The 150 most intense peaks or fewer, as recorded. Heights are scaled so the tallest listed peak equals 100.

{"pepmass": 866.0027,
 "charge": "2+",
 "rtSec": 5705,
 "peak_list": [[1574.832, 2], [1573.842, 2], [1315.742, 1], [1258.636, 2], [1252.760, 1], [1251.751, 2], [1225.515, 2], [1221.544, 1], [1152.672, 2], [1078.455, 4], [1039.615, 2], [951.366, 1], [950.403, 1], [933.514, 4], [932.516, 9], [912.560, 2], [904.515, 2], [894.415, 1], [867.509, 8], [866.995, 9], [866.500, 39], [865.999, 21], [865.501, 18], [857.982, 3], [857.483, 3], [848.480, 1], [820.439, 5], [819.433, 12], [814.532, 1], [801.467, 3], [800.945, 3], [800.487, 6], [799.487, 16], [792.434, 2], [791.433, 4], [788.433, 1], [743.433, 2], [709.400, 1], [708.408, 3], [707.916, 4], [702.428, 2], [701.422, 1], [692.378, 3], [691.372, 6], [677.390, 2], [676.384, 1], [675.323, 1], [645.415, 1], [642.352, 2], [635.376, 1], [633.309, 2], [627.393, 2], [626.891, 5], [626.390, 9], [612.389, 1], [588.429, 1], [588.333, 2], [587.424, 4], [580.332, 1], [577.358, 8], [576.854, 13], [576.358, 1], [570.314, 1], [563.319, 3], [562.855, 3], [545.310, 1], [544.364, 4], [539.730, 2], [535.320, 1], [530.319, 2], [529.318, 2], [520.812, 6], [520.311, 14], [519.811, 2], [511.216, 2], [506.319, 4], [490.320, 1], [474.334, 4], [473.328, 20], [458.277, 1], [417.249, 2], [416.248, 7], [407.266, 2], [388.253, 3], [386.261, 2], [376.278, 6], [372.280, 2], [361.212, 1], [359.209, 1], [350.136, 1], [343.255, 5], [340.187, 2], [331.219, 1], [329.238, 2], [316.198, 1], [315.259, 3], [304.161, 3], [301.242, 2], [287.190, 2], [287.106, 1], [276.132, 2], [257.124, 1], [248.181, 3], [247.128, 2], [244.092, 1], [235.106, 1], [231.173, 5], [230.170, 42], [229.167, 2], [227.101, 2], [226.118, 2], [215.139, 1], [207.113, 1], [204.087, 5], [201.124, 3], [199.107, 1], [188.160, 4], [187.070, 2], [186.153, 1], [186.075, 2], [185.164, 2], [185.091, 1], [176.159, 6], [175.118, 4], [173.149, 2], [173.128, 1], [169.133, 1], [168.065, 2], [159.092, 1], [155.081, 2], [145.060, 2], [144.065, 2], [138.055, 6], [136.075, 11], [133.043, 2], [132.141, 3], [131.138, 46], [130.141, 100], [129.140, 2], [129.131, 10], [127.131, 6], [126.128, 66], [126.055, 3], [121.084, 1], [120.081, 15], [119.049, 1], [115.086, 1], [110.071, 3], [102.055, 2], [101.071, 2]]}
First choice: (+229.16)-WFQQIPGTAPK(+229.16)
Assignment confidence: 99%
Modifications: a TMT 6/10/11-plex tag on the N-terminus and a TMT 6/10/11-plex tag on K11; Monoisotopic mass: 1729.9921 Da; Precursor mass error: -0.7 ppm; Matched intensity: 63%; Cleavages seen: 10 of 10; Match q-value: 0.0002; Measured neutral mass: 1729.991 Da
Fragment assignments:
101.071: imm Q
120.081: imm F
121.084: imm F iso1
126.128: reporter
127.131: reporter
129.131: reporter
129.140: reporter
130.141: reporter
131.138: reporter
132.141: reporter iso1
159.092: imm W
230.170: cleaved tag
231.173: cleaved tag iso1
376.278: y1
388.253: a1
416.248: b1
417.249: b1 iso1
473.328: y2
474.334: y2 iso1
535.320: a2
544.364: y3
545.310: b2-H2O
563.319: b2
645.415: y4
691.372: b3
692.378: b3 iso1
702.428: y5
791.433: a4
792.434: a4 iso1
799.487: y6
800.487: y6 iso1
819.433: b4
820.439: b4 iso1
857.483: precursor-NH3^2
857.982: precursor-NH3^2 iso1
865.999: precursor^2
866.500: precursor^2 iso1
866.995: precursor^2 iso2
912.560: y7
932.516: b5
933.514: b5 iso1
1315.742: y10

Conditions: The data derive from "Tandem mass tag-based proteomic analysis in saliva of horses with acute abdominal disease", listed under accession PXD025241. The material is from Equus caballus. Recorded for this sample: material: saliva; mixed conditions: acute abdominal disease and healthy horses with pooled internal standard. enzyme=trypsin. Measurements were performed with Q Exactive Plus as the instrument.